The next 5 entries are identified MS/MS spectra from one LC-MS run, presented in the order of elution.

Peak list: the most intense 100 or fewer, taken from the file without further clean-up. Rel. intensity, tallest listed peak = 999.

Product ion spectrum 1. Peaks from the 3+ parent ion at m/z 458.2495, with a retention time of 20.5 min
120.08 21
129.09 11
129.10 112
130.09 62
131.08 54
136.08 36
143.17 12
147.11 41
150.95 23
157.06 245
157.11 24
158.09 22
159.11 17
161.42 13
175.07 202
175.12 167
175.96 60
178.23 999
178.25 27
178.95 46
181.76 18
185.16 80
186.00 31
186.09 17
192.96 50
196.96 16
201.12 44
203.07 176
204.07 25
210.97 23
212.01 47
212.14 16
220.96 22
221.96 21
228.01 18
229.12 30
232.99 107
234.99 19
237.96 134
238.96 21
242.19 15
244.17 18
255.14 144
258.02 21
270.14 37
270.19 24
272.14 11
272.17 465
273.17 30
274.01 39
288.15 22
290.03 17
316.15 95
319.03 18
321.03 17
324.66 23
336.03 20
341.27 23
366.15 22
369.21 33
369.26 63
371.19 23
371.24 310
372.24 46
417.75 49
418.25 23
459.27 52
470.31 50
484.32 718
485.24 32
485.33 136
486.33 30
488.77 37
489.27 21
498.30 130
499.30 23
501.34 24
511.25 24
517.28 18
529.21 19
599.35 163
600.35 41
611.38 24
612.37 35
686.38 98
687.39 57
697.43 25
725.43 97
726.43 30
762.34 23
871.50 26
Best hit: RIVELGGHNYSK (highly likely, 90%)
PTMs: none
Peaks accounted for:
y_1 147.11
y_4 511.25
y_5^2+ 324.66
y_7 762.34
b_2 270.19
b_3 369.26
b_4 498.30
b_5 611.38
b_7 725.43
b_9^2+ 488.77
y_1-H2O 129.10
y_1-NH3 130.09
y_5-NH3^2+ 316.15
a_2 242.19
a_3 341.27
a_4 470.31
a_7 697.43
Imm-Y 136.08
b_9^2+ 13C 489.27
b_4 13C 499.30
b_7 13C 726.43

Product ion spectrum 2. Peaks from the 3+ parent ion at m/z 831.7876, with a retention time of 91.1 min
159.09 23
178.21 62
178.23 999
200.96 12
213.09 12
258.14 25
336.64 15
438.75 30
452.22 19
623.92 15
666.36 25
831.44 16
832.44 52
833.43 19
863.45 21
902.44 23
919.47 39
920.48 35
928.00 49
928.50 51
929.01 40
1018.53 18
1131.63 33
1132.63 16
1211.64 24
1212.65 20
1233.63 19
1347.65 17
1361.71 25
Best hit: AVKPDQPPSIVTELVSGKEEIEK (highly likely, 90%)
PTMs: none
Peaks accounted for:
y_8 919.47
y_9 1018.53
y_10 1131.63
y_12 1361.71
y_17^2+ 928.00
y_22^2+ 1211.64
y_2-H2O 258.14
y_8-NH3 902.44
y_17^2+ 13C 928.50
y_10 13C 1132.63

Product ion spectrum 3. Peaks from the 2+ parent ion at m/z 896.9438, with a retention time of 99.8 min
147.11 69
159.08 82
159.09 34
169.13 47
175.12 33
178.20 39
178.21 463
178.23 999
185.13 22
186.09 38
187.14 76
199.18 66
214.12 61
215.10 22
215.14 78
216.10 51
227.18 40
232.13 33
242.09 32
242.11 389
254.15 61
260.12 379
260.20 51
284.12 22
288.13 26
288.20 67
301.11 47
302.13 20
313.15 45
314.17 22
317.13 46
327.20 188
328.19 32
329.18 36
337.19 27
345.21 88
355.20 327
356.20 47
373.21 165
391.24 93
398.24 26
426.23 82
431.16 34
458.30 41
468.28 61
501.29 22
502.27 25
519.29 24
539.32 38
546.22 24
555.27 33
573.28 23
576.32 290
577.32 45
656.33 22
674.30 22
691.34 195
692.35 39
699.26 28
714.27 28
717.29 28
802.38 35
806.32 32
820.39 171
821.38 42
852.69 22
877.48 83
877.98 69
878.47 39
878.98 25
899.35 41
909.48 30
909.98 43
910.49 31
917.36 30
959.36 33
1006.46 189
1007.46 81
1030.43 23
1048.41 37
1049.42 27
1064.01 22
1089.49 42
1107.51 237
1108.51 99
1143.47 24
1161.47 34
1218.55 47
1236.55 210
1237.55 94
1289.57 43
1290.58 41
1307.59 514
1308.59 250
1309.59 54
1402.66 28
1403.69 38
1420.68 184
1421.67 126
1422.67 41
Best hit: TGTIIAETWEDGQMLK (almost certain, 99%)
PTMs: none
Peaks accounted for:
y_1 147.11
y_2 260.20
y_3 391.24
y_4 519.29
y_5 576.32
y_6 691.34
y_7 820.39
y_8 1006.46
y_9 1107.51
y_10 1236.55
y_11 1307.59
y_12 1420.68
b_2 159.08
b_3 260.12
b_4 373.21
y_4-H2O 501.29
y_4-NH3 502.27
y_7-H2O 802.38
y_10-H2O 1218.55
y_11-H2O 1289.57
b_3-H2O 242.11
b_4-H2O 355.20
b_5-H2O 468.28
b_6-H2O 539.32
a_3 232.13
a_4 345.21
int IA 185.13
int GQ 186.09
int TI-CO 187.14
int II-CO 199.18
int TI 215.14
int II 227.18
int AET-H2O 284.12
int TW 288.13
int DGQ 301.11
int AET 302.13
int IAE 314.17
int GQM 317.13
int WED 431.16
int ETWE 546.22
Imm-W 159.09
b_4-H2O 13C 356.20
y_5 13C 577.32
y_6 13C 692.35
y_8 13C 1007.46
y_9 13C 1108.51
y_10 13C 1237.55
y_11-H2O 13C 1290.58
y_11 13C 1308.59
y_11 13C2 1309.59
y_12 13C 1421.67
y_12 13C2 1422.67

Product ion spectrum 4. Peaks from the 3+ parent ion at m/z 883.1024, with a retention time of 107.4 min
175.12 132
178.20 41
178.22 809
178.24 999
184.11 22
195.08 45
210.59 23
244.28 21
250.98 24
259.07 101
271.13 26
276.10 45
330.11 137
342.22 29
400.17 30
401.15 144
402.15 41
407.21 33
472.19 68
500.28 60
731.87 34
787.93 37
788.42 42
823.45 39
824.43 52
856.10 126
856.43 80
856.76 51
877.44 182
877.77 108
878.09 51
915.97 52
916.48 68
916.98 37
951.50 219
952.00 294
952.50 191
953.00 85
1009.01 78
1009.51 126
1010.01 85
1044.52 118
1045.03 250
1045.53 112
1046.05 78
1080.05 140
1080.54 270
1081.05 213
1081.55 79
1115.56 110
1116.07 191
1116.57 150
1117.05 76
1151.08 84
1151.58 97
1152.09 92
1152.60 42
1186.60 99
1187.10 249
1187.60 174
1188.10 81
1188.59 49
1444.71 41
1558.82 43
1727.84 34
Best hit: QM[+15.9949]AAAAADAGQAISSFENQLRPIDR (almost certain, 99%)
PTMs: oxidation on M2
Peaks accounted for:
y_1 175.12
y_4 500.28
y_16^2+ 915.97
y_17^2+ 951.50
y_18^2+ 1009.01
y_19^2+ 1044.52
y_20^2+ 1080.05
y_21^2+ 1115.56
y_22^2+ 1151.08
y_23^2+ 1186.60
b_2 276.10
y_12-NH3 1444.71
b_2-NH3 259.07
b_3-NH3 330.11
b_4-NH3 401.15
b_5-NH3 472.19
b_4-NH3 13C 402.15
y_16^2+ 13C 916.48
y_16^2+ 13C2 916.98
y_17^2+ 13C 952.00
y_17^2+ 13C2 952.50
y_17^2+ 13C3 953.00
y_18^2+ 13C 1009.51
y_18^2+ 13C2 1010.01
y_19^2+ 13C 1045.03
y_19^2+ 13C2 1045.53
y_20^2+ 13C 1080.54
y_20^2+ 13C2 1081.05
y_20^2+ 13C3 1081.55
y_21^2+ 13C 1116.07
y_21^2+ 13C2 1116.57
y_22^2+ 13C 1151.58
y_22^2+ 13C2 1152.09
y_22^2+ 13C3 1152.60
y_23^2+ 13C 1187.10
y_23^2+ 13C2 1187.60
y_23^2+ 13C3 1188.10

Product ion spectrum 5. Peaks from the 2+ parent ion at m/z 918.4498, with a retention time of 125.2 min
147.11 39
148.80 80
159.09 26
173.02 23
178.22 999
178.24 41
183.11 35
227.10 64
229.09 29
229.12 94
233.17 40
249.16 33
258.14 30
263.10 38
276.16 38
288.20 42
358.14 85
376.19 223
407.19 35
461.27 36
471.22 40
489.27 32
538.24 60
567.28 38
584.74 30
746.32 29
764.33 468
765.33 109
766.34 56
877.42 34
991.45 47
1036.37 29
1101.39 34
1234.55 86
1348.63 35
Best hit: IDFLLENNIPEMMEK (almost certain, 99%)
PTMs: none
Peaks accounted for:
y_1 147.11
y_2 276.16
y_3 407.19
y_4 538.24
y_6 764.33
y_7 877.42
y_8 991.45
y_10 1234.55
b_2 229.12
b_3 376.19
b_4 489.27
y_2-H2O 258.14
y_6-H2O 746.32
a_4 461.27
int PE 227.10
int NN 229.09
int DF 263.10
int PEM 358.14
int LENN 471.22
y_6 13C 765.33
y_6 13C2 766.34

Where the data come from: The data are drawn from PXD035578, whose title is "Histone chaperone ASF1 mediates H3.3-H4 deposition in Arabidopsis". Organism(s): Arabidopsis thaliana. Sample conditions: strain: Col-0; method: IP-MS, 140 min gradient, Orbitrap. Proteins were cut into peptides with trypsin. The experiment used HCD for fragmentation.